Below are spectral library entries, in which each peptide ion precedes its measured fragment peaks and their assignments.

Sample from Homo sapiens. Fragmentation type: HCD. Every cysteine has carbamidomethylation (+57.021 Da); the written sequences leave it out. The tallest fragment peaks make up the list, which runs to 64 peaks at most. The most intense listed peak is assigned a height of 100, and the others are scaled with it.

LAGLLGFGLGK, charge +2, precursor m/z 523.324
110.071 3
120.081 17 "immonium F"
129.102 18 "y1-H2O"
130.086 8 "y1-NH3"
136.076 4
143.118 26 "int. GL-CO"
147.113 13 "y1"
157.134 100 "a2"
158.092 3
171.113 8 "int. GL"
175.119 12
177.102 4 "int. GF-CO"
185.129 54 "b2"
186.124 10 "y2-H2O"
197.128 5
199.181 10 "int. LL-CO"
203.117 3
204.134 49 "y2"
205.097 6 "int. GF"
214.155 4 "a3"
227.176 5 "int. LL"
228.134 5 "int. GLG"
239.176 6
242.150 84 "b3"
253.191 4
262.119 20 "int. GFG"
273.160 5
284.197 10 "int. GLL"
310.213 4
313.223 3
317.218 19 "y3"
318.182 4 "int. LGF"
319.140 4
327.239 21 "a4"
330.181 6
341.218 5 "int. GLLG"
347.208 13
355.234 7 "b4"
374.240 53 "y4"
375.203 17 "int. LGFG"
386.245 4
387.202 3
404.230 9
415.271 3
429.089 3
432.225 6
443.265 7
460.292 18
488.287 6
500.288 5
517.314 11
521.308 21 "y5"
527.298 4
543.293 3
545.309 5
556.350 3
578.330 63 "y6"
630.399 4
640.383 3
673.403 3
691.415 47 "y7"
804.502 5 "y8"
861.521 32 "y9"
932.559 18 "y10"
How sure: 99%

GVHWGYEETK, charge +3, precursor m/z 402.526
110.072 46 "immonium H"
120.082 12
129.103 71 "a2"
130.066 33
130.087 31 "y1-NH3"
136.077 93 "immonium Y"
145.098 6
147.114 52 "y1"
159.093 34 "immonium W"
171.151 9
172.117 6
175.120 10
183.150 6
187.146 7
193.098 6
201.125 19
213.088 6
215.141 5
217.138 18
230.152 14 "y2-H2O"
237.137 7 "int. VH"
241.083 6
244.111 11 "int. WG"
247.146 5
248.162 67 "y2"
261.136 7
276.148 13 "b3-H2O"
294.158 25 "b3"
296.154 7 "int. HW-CO"
299.645 12
303.176 13
324.150 20 "int. HW"
328.155 18
334.190 6
336.669 100
359.195 57 "y3-H2O"
377.206 19 "y3"
381.169 8 "int. HWG"
395.206 9
408.204 9
412.201 27
444.285 25
470.227 14
480.239 9 "b4"
488.239 64 "y4-H2O"
506.250 58 "y4"
509.270 6
516.237 10 "y8-H2O²⁺"
517.809 6
518.314 6
525.242 15 "y8²⁺"
537.261 50 "b5"
544.330 8
559.311 11
560.332 5
576.339 10
605.347 19
606.343 5
669.313 10 "y5"
672.326 9 "a6"
672.409 6
700.325 19 "b6"
726.331 10 "y6"
912.419 8 "y7"
How sure: 99%